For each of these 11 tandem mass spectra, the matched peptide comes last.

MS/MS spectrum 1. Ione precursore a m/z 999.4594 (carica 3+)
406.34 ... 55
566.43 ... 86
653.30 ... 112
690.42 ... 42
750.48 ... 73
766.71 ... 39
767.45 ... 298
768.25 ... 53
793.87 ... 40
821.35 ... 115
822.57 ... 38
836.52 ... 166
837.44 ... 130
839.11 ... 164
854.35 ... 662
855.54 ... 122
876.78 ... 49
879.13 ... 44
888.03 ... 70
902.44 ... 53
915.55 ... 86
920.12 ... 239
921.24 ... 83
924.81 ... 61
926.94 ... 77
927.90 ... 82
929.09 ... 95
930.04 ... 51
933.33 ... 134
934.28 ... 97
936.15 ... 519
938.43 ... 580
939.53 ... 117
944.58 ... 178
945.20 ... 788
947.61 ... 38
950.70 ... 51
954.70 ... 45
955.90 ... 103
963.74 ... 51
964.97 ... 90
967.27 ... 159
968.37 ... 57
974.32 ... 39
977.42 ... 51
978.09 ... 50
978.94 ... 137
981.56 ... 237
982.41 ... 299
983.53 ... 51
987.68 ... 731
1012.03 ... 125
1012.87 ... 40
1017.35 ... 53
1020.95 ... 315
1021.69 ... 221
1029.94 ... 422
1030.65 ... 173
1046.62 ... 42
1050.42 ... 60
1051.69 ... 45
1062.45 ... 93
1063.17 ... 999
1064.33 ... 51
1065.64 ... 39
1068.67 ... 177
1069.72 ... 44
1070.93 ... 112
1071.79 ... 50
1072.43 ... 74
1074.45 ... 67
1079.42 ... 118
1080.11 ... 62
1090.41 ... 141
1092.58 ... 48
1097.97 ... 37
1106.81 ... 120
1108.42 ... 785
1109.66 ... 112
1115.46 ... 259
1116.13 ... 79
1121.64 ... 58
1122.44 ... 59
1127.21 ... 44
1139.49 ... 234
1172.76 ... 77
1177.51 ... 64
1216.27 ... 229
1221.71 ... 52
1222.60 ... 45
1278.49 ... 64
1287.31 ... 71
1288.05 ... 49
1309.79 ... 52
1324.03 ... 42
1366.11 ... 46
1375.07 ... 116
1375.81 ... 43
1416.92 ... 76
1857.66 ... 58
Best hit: AYGMTSDLVGINSNYGDVATISNSC(+57.02)GTTK, confident, 99%
Fragment annotation:
1063.17 → b21-H2O++
945.20 → y18++
1108.42 → b11
854.35 → y8
938.43 → b9
936.15 → y18-H2O++
1029.94 → y20++
1020.95 → y20-H2O++
767.45 → y7
1115.46 → b22++
1139.49 → y11
1216.27 → b24++
1068.67 → y10
839.11 → b8
967.27 → y9
1090.41 → b11-H2O
855.54 → y8 13C
1079.42 → y21++
939.53 → b9 13C
1375.07 → b27++
821.35 → b8-H2O
1070.93 → y21-NH3++ or y21-H2O++
653.30 → y6
955.90 → b19-H2O++
964.97 → b19++
566.43 → y5
888.03 → y17++
1050.42 → y10-H2O
1122.44 → y11-NH3
1857.66 → b18
968.37 → y9 13C
406.34 → y4
977.42 → b10-H2O
1366.11 → b27-H2O++
1069.72 → y10 13C
793.87 → b15++

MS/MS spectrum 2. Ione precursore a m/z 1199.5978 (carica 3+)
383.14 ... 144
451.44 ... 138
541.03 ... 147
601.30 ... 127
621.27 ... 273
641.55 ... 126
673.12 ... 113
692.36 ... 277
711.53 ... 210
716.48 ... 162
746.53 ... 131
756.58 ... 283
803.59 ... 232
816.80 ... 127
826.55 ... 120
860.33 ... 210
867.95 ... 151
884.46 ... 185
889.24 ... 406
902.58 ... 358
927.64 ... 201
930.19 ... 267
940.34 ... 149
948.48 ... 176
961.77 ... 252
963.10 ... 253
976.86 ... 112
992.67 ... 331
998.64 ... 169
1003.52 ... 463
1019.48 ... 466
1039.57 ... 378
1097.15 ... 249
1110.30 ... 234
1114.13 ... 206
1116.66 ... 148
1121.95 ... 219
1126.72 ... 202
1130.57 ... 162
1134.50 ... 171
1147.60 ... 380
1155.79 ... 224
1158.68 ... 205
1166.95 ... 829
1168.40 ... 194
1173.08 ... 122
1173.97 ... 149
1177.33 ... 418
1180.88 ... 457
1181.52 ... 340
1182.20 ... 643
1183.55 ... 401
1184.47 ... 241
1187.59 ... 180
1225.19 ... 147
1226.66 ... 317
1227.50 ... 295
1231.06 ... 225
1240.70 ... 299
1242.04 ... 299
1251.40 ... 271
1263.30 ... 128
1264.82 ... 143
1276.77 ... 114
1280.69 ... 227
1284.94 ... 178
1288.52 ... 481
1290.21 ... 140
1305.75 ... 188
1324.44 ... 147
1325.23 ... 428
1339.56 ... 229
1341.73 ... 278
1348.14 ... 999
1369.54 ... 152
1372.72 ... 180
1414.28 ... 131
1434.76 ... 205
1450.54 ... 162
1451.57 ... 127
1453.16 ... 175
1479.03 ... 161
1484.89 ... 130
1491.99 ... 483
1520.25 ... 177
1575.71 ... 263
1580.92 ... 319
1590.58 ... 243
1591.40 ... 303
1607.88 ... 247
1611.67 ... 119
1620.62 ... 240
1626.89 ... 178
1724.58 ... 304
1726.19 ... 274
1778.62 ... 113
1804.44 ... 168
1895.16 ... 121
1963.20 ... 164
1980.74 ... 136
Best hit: LAATELWYAKPDGGSAAIFDAFNAITPIADSTGNK, probable, 90%
Fragment annotation:
1348.14 → b26++
1019.48 → b9 or y20++
1003.52 → y10
1325.23 → y27++
1177.33 → y24++
1147.60 → b10
1039.57 → b20++
902.58 → y9
1580.92 → b31-H2O++
1226.66 → b11-H2O
1227.50 → b11-H2O 13C
1341.73 → b12-H2O
692.36 → y7
1726.19 → b34++
621.27 → y6
860.33 → y26+++
884.46 → y9-H2O
1187.59 → y12
948.48 → b8
1453.16 → b28++
1130.57 → b10-NH3
1116.66 → y11

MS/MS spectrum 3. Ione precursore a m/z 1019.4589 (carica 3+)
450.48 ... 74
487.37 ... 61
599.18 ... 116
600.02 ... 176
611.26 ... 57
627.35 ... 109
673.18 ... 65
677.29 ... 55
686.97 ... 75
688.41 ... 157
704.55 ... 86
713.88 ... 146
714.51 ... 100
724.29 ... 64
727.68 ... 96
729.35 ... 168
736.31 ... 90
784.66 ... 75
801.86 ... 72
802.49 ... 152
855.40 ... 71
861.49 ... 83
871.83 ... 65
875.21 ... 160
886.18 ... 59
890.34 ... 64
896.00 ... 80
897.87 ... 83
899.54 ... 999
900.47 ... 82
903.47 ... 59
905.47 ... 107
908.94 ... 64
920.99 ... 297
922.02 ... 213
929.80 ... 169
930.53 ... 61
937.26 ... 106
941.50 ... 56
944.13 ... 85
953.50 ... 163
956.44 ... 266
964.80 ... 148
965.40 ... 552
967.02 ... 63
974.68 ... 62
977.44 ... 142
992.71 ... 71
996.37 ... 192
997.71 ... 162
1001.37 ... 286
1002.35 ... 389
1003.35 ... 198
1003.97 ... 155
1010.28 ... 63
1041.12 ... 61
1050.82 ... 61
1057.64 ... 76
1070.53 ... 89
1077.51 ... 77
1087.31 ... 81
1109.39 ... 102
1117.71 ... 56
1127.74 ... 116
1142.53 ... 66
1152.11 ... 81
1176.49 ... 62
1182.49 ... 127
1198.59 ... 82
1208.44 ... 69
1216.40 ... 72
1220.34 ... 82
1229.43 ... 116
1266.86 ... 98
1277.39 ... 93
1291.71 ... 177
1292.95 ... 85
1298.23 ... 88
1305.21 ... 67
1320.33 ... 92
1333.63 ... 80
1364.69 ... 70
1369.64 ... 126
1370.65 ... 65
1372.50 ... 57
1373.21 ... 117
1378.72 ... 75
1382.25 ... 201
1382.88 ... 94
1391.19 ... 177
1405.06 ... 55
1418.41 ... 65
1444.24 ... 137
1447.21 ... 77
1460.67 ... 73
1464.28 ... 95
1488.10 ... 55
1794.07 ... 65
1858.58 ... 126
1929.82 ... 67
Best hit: FQPILDFDTDGC(+57.02)YNTAAIDPDGNTNPGK, probable, 90%
Fragment annotation:
899.54 → y9
965.40 → b17++
920.99 → b16-H2O++
956.44 → b17-H2O++
1382.25 → y26-H2O++
996.37 → y10-H2O
1391.19 → y26++
600.02 → y12++
929.80 → b16++
802.49 → y8
1369.64 → b25-H2O++
1127.74 → y11 or b20++
599.18 → b5
1229.43 → y23++
714.51 → b6
1070.53 → b19-H2O++
861.49 → b7
1198.59 → y12
900.47 → y9 13C
1333.63 → y25-H2O++
1077.51 → b9
1378.72 → b25++
450.48 → y9++
1929.82 → b17
1176.49 → b21-H2O++
1041.12 → y20++

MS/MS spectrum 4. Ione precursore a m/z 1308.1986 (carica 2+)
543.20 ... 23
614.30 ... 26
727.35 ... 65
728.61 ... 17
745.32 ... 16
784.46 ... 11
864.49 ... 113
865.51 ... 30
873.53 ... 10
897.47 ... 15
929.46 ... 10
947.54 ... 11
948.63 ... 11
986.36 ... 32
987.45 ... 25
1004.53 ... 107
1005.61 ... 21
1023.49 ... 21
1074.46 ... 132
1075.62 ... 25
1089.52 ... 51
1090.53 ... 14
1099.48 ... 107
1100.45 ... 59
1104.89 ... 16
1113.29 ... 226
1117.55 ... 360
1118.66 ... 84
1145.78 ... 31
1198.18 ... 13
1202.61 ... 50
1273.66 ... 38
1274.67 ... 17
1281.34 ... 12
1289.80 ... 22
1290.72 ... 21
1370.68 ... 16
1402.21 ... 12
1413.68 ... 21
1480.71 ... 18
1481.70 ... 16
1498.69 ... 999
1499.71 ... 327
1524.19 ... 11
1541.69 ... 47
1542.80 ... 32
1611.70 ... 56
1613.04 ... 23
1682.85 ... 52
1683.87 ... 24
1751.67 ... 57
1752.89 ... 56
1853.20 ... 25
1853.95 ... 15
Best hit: GYGIPFQGLAIPQAGAPLPELFSGSK, probable, 90%
Fragment annotation:
1498.69 → y15
1117.55 → b11
1499.71 → y15 13C
1113.29 → y22++
1074.46 → y10
864.49 → y8
1099.48 → b11-H2O
1004.53 → b10
1118.66 → b11 13C
1751.67 → b18
1611.70 → y16
1682.85 → y17
1089.52 → a11
1202.61 → y12
1541.69 → b16
1273.66 → y13
1542.80 → b16 13C
986.36 → b10-H2O
1145.78 → y11
865.51 → y8 13C
1853.20 → y19
1075.62 → y10 13C
1683.87 → y17 13C
1005.61 → b10 13C
1413.68 → b14
1274.67 → y13 13C
745.32 → b7-H2O

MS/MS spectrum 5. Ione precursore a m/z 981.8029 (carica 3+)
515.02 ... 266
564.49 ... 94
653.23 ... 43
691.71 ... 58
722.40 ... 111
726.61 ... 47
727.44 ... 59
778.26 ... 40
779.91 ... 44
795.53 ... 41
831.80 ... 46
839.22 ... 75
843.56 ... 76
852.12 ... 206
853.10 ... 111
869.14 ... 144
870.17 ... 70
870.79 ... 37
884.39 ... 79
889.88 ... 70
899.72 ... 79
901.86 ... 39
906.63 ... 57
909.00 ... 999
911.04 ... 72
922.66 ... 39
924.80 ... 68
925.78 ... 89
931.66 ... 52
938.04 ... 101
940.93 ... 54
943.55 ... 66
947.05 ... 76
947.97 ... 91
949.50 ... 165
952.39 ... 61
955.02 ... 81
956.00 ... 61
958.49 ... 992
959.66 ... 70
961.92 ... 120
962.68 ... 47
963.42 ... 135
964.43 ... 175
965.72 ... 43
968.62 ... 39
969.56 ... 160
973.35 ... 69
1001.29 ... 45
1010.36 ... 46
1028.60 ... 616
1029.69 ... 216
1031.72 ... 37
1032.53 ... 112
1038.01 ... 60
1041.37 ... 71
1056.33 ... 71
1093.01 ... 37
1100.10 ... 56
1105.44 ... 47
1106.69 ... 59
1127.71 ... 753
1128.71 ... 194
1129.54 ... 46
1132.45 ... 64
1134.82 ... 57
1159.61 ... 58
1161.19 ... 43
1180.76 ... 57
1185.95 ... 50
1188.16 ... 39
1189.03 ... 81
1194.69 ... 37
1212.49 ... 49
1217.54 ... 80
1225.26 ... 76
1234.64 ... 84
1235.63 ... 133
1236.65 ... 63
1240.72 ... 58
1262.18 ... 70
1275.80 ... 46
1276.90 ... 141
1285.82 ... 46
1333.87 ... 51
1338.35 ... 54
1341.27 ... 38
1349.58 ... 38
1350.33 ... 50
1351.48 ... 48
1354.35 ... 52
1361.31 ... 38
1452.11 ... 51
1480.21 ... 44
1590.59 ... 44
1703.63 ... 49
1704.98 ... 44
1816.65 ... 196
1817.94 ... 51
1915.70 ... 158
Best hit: SM(+15.99)ADETAFYSADGDLLIVPQEGTLDIR, probable, 90%
Fragment annotation:
909.00 → b17++
958.49 → b18++
1127.71 → y10
1028.60 → y9
515.02 → y9++
1029.69 → y9 13C
1816.65 → b17
1128.71 → y10 13C
949.50 → b18-H2O++
1915.70 → b18
1032.53 → b9
722.40 → b7
564.49 → y10++
947.97 → y18-H2O++ or y18-NH3++
1189.03 → y22-H2O++ or y22-NH3++
1240.72 → y11
931.66 → y8
1703.63 → b16
1590.59 → b15

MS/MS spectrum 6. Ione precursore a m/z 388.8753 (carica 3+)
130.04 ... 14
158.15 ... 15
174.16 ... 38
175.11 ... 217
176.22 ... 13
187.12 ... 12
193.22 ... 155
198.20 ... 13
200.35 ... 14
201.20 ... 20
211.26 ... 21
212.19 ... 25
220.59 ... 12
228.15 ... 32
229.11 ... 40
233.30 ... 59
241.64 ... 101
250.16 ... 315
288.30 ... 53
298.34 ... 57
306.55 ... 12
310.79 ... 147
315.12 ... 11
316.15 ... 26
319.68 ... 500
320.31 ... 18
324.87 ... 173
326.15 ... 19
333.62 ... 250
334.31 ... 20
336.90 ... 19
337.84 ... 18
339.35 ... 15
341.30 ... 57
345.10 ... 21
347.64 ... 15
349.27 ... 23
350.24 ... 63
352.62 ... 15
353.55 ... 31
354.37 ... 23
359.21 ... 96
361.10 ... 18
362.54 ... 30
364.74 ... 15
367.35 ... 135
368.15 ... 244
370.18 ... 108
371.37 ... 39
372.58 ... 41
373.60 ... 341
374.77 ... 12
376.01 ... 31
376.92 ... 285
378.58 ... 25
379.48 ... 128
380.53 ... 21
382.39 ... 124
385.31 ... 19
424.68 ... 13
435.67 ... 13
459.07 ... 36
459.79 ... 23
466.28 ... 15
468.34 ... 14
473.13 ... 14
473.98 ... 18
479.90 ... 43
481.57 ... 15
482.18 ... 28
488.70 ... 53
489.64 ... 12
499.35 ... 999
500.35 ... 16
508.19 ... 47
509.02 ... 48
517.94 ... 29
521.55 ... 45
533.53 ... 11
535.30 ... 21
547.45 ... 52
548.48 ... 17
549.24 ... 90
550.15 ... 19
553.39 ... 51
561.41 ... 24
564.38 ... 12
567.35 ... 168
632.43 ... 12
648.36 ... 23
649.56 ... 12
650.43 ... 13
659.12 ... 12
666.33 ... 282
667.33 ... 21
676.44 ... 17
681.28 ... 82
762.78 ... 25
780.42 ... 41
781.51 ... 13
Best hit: VNHDSINPIR, confident, 99%
Fragment annotation:
499.35 → y4
250.16 → y4++
666.33 → b6
333.62 → b6++
368.15 → y3-NH3
175.11 → y1
324.87 → b6-H2O++
193.22 → y3++
367.35 → y3-H2O
288.30 → y2
780.42 → b7
667.33 → b6 13C
500.35 → y4 13C
781.51 → b7 13C

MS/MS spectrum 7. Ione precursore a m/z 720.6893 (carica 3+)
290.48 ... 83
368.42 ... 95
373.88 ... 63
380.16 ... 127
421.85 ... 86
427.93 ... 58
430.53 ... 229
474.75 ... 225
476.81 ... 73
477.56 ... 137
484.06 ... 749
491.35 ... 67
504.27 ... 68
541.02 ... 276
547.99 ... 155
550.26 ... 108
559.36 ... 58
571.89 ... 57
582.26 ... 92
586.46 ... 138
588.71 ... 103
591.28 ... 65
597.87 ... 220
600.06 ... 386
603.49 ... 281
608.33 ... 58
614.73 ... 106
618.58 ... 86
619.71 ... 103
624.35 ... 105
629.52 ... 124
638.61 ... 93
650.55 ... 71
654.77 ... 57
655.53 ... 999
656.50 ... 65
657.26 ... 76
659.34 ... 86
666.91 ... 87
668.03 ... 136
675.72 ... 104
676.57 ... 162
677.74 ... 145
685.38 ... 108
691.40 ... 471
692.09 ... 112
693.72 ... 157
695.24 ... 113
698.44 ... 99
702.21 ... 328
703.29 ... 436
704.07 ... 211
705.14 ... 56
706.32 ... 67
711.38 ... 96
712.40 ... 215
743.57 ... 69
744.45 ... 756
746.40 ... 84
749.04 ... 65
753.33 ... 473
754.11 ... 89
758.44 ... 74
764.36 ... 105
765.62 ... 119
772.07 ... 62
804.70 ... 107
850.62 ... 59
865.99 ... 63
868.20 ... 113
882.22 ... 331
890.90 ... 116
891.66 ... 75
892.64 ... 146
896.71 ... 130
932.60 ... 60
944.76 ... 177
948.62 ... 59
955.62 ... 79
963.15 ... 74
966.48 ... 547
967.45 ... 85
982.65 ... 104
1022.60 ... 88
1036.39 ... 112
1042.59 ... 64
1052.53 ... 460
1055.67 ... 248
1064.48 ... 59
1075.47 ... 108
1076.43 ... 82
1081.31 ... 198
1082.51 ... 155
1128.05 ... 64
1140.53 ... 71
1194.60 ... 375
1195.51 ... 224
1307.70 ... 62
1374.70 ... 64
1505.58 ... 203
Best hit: TDYPGTESMVIPTIPQPGEK, probable, 90%
Fragment annotation:
655.53 → y12++ or y6
744.45 → b14-H2O++
484.06 → y9++
966.48 → y9
753.33 → b14++
1194.60 → b11
1195.51 → b11 13C
597.87 → b11++
1505.58 → b14
1081.31 → b10
380.16 → b3
890.90 → y17++
764.36 → b7
967.45 → y9 13C
746.40 → b7-H2O
1374.70 → b13-H2O
865.99 → b16++
948.62 → y9-H2O

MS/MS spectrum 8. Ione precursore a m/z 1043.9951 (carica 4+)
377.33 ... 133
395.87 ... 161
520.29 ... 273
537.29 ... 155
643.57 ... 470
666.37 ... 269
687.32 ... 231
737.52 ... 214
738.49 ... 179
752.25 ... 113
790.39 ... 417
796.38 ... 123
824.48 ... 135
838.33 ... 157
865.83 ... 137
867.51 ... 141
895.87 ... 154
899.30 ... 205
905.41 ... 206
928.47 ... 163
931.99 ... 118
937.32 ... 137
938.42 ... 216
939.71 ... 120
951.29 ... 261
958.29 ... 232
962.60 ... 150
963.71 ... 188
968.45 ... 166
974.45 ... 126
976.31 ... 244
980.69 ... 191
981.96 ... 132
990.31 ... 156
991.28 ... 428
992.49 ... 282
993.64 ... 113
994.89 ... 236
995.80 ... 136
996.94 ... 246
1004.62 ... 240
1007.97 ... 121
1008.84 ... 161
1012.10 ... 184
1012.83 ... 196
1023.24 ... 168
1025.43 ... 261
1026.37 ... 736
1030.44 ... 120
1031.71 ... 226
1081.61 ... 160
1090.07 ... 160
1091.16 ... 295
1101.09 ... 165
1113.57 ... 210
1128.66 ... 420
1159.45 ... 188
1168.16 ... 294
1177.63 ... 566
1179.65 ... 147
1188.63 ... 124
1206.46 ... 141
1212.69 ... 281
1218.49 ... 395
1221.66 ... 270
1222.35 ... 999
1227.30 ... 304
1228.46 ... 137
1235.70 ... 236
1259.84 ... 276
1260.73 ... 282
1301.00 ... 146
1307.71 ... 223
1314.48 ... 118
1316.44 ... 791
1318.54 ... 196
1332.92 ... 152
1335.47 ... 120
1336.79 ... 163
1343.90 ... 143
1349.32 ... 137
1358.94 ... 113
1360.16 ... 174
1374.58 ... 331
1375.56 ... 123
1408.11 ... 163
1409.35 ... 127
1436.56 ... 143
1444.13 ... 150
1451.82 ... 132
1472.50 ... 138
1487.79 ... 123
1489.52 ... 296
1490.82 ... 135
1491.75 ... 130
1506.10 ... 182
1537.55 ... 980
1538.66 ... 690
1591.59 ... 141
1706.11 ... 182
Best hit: INEYPGPLFGAAAGEGC(+57.02)C(+57.02)GAGVEQLISFTDVSDFPTANLK, probable, 90%
Fragment annotation:
1316.44 → b26++
643.57 → y6
790.39 → y7
1091.16 → y20++
520.29 → b4
1025.43 → b21++
996.94 → b20++
1307.71 → y12
905.41 → y8
1159.45 → b11
1360.16 → b27++
1408.11 → y26++
395.87 → y7++
1343.90 → y25++
1436.56 → y27++ or y13-H2O
1206.46 → y11
1472.50 → y28++
974.45 → y9-H2O
1487.79 → b15

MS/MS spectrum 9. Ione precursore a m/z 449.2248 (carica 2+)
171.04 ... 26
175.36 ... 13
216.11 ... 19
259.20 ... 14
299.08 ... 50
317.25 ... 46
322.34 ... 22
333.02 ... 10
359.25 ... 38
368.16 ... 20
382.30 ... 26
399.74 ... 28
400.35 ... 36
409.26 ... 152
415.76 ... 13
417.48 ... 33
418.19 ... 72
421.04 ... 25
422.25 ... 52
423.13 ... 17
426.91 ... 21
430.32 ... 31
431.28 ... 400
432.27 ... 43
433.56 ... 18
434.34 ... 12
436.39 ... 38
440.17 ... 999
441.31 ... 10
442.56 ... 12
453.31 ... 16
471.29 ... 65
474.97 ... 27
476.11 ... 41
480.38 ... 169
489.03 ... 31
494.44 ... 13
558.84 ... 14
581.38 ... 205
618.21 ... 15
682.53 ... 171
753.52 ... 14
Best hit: SGATTASFR, confident, 99%
Fragment annotation:
440.17 → parent-H2O++
581.38 → y5
682.53 → y6
480.38 → y4
409.26 → y3
418.19 → b5
471.29 → b6-H2O
299.08 → b4-H2O
317.25 → b4
400.35 → b5-H2O
322.34 → y2

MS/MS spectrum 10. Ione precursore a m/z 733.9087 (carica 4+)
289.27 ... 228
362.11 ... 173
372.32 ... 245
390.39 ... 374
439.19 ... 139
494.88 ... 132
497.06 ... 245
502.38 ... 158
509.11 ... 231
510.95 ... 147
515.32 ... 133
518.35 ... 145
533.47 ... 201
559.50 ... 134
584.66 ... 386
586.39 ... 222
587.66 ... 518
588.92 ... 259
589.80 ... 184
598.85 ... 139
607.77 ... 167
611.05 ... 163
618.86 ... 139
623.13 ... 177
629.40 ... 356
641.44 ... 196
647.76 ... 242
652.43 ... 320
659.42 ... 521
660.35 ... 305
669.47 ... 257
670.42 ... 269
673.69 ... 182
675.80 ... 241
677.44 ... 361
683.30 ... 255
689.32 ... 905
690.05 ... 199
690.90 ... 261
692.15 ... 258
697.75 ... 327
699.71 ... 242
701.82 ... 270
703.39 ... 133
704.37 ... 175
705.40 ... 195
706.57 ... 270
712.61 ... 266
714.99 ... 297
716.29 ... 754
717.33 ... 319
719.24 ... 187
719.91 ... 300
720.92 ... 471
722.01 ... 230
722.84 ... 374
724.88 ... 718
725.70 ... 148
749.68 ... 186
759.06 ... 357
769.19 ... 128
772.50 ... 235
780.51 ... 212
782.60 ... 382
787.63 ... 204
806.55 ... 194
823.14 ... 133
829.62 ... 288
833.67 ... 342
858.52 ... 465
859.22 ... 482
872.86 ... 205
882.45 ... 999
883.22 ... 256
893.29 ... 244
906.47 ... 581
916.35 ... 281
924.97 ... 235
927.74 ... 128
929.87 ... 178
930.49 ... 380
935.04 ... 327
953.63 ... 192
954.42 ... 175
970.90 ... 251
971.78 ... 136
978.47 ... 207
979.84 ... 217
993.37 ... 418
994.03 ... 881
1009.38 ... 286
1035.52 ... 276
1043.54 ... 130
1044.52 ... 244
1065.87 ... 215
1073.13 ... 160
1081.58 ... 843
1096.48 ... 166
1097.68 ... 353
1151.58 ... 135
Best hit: VVDNSIIPIIPSAHIQTAAYGIAEVAAAK, probable, 90%
Fragment annotation:
1081.58 → b21++
659.42 → y7
935.04 → y19++
829.62 → y9
772.50 → y8
289.27 → y3
515.32 → b5

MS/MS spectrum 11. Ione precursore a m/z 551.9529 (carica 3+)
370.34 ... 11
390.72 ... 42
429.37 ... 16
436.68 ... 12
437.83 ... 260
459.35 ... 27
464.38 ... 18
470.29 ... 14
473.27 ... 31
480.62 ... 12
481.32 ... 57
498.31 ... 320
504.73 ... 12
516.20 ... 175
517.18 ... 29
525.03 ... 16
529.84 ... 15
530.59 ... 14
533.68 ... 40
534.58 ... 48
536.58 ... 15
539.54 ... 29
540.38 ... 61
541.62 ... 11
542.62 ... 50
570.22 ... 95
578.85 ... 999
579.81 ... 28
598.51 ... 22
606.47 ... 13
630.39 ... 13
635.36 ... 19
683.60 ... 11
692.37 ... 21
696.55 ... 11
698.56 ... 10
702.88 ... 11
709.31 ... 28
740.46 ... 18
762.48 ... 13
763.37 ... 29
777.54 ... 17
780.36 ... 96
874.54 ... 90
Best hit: AAQNLPNAPGNFNAVR, confident, 99%
Fragment annotation:
578.85 → y11++
498.31 → b5
437.83 → y8++
516.20 → b11-H2O++ or b11-NH3++
780.36 → b8
570.22 → y11-NH3++ or y11-H2O++
874.54 → y8
481.32 → b5-NH3
390.72 → b8++
473.27 → y9++
763.37 → b8-NH3
709.31 → b7
459.35 → y4
598.51 → b12++

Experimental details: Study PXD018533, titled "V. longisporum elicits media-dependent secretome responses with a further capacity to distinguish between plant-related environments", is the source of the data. Sample species: Verticillium longisporum. The study compares the secreted proteins (exoproteome) of the vascular plant pathogen Verticillium longisporum grown in different media, including non-plant media, pectin-rich simulated xylem medium and xylem sap extracted from Brassica napus. Pre-grown mycelium was shifted into each medium for four days, and supernatant proteins were analysed by gel-based label-free LC-MS/MS. Experimental condition: strain: Vl43; material: culture supernatant (exoproteome); medium: simulated xylem medium; time: 4 days in test medium after 4 days pre-culture. The protein sample was treated with trypsin for digestion. The measurements used LTQ Orbitrap Velos as the mass spectrometer and CID for fragmentation. Low-resolution MS/MS; allow 0.5 m/z on fragment masses.